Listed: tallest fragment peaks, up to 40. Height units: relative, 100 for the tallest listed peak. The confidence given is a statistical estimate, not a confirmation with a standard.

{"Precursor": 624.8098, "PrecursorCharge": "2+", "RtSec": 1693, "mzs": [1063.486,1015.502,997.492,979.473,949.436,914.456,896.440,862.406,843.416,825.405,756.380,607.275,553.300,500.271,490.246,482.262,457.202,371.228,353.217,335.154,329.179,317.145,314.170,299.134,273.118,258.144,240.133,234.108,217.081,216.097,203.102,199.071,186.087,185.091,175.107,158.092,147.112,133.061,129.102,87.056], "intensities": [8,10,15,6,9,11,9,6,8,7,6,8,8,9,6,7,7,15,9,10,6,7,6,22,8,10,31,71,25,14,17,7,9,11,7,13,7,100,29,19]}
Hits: {"EKLEAAGGSATTN": "almost certain, 99%"}
Mods: none; Theoretical neutral mass: 1247.5994 Da; Neutral mass: 1247.605 Da; Residues whose order the peaks leave open: E1-K2, A5-G8
Fragment ions:
87.056 Imm-N
133.061 y1
175.107 int. TT-CO
185.091 int. TT-H2O
186.087 int. AGG
203.102 int. TT
216.097 y2-H2O
217.081 y2-NH3
234.108 y2
240.133 b2-H2O
258.144 b2
273.118 int. AGGS
314.170 int. LEA
317.145 y3-H2O
335.154 y3
353.217 b3-H2O
371.228 b3
482.262 b4-H2O
500.271 b4
553.300 b5-H2O
756.380 b8
825.405 b9-H2O
843.416 b9
896.440 b10-H2O
914.456 b10
997.492 b11-H2O
1015.502 b11

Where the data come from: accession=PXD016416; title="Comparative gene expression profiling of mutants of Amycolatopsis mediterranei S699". Organism of origin: Amycolatopsis mediterranei S699. Recorded for this sample: material: cells. The proteins underwent trypsin digestion. MS instrument: Q Exactive.